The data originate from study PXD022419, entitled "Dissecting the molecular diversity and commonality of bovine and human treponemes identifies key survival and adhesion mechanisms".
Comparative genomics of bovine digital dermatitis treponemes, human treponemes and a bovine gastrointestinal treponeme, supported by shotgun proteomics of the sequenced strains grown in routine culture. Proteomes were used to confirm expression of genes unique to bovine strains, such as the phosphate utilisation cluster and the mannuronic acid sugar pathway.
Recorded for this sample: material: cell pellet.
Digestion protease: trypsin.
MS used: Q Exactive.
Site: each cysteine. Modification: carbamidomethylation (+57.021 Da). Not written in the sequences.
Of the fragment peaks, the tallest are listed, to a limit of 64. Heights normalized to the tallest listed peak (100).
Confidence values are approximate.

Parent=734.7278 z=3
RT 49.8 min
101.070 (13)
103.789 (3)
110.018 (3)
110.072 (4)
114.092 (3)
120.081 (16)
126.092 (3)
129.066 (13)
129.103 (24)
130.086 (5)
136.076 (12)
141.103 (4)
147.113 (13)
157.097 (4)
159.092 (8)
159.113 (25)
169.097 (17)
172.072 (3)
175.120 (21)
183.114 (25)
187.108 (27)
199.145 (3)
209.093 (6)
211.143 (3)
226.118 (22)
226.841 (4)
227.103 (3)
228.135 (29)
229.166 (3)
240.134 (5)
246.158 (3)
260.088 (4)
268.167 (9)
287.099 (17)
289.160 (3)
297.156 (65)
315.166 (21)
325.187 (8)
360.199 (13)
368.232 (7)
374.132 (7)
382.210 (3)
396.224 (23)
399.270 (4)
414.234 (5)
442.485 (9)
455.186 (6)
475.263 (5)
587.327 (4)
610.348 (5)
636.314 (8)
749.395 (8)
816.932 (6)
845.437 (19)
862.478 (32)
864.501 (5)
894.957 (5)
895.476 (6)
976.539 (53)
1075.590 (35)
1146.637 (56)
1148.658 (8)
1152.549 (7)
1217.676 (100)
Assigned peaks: 101.07: a2; 120.08: Imm-F; 129.07: b2; 129.10: VG-CO internal; 157.10: VG internal; 159.11: VS-CO internal; 169.10: VS-H2O internal; 172.07: GGG internal; 175.12: y1; 187.11: VS internal; 199.15: VV internal; 228.14: b3; 260.09: GDS internal; 287.10: GGGD internal; 289.16: y2; 297.16: b4-H2O; 315.17: b4; 360.20: y3; 396.22: b5-H2O; 414.23: b5; 587.33: y5; 816.93: y16^2; 845.44: y17^2; 862.48: y7; 894.96: y18^2; 976.54: y8; 1075.59: y9; 1146.64: y10; 1217.68: y11
ID: GAVSVVGGGDSVAAVNKFNLANR
Match probability: 99%
Lower-ranked matches: n/a
Matched intensity: 74%
Cleavages seen: 15 of 22
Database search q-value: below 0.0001
Protein match: Phosphoglycerate kinase (pgk, A0A0B7GTT2)
Position in protein: 368-390
Order not shown by the fragments: G1-A2, G8-V12, K17-F18, N19-L20